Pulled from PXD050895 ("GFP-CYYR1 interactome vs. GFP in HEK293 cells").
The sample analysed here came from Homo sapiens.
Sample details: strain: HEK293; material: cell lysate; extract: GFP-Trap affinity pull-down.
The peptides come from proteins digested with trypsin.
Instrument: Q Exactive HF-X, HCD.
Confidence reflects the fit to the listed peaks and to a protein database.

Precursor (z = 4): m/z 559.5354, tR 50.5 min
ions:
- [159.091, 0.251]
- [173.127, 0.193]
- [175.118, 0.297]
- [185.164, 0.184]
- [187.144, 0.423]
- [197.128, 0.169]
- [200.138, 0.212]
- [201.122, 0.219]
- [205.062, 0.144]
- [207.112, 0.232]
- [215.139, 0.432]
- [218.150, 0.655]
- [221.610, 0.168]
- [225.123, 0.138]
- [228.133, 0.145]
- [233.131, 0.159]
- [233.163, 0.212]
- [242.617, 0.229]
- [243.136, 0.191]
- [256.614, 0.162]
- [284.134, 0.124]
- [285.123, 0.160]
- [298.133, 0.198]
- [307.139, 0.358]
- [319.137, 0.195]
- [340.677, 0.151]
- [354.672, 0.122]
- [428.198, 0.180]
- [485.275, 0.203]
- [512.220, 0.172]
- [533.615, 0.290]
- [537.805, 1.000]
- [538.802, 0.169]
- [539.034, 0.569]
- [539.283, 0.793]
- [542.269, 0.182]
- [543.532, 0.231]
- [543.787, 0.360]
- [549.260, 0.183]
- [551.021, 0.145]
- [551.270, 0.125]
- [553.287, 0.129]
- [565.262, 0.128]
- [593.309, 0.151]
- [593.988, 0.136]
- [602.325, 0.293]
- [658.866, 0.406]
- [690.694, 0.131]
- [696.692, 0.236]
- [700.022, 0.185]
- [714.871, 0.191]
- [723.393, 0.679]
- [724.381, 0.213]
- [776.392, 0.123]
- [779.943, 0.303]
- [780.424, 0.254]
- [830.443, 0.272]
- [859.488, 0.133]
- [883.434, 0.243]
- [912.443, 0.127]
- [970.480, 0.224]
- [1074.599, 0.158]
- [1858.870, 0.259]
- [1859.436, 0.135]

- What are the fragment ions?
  {"y2 +AK": 218.150, "y9": 1074.599, "y9++": 537.805, "y10++ +E": 602.325, "y11++ +L": 658.866, "y12++ +E": 723.393, "y13++ +I": 779.943, "y14++ +T": 830.443, "y18+++": 696.692, "b2 +M[Oxidation]G": 205.062, "y2-H2O": 200.138, "y2-NH3": 201.122, "y12-NH3++": 714.871, "b5-CH4SO": 512.220, "precursor-CH4SO++++": 543.532, "precursor-CH4SO++++ iso1": 543.787}

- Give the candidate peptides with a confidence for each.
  {"M[Oxidation]GAYHTIELEPNRQFTLAK": 0.99}

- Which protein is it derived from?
  Protein pelota homolog (PELO, Q9BRX2), residues 96 to 114.

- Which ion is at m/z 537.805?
  The ion at m/z 537.805 is y9++, corresponding to the last 9 residues (PNRQFTLAK), charge 2+.

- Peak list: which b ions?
  b2.